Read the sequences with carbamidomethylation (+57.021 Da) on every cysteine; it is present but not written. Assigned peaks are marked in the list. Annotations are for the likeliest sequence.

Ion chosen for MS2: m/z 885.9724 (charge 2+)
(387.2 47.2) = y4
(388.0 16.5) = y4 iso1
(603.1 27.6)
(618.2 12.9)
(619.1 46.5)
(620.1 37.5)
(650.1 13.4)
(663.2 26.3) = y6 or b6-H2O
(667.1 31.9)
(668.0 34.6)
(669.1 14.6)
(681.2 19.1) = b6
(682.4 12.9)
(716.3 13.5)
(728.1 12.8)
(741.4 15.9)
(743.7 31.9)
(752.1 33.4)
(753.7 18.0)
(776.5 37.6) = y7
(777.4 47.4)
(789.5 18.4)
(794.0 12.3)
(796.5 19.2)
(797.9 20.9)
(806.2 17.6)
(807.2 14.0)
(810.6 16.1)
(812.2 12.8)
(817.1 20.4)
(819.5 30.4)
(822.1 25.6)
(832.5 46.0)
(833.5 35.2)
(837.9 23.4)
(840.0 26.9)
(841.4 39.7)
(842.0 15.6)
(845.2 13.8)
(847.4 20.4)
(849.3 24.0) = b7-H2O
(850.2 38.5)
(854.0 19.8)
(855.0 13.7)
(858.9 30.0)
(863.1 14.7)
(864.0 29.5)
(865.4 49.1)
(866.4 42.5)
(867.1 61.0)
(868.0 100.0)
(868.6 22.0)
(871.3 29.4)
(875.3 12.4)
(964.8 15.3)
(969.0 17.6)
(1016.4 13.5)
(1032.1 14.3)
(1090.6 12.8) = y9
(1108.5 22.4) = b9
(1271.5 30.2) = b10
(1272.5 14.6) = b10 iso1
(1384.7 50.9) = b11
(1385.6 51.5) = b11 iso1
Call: ELPNNIWQIYIPIAS
Posterior probability: 90%
Mods: none; Chemical formula: C84H127N19O23; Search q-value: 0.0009; Measured neutral mass: 1769.930 Da

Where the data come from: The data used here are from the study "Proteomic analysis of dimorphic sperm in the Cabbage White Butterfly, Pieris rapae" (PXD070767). The sample under study is from Pieris rapae rapae. The proteins were cleaved with trypsin. Instrument: Orbitrap Fusion Lumos, CID. Fragment m/z values are accurate only to about 0.5.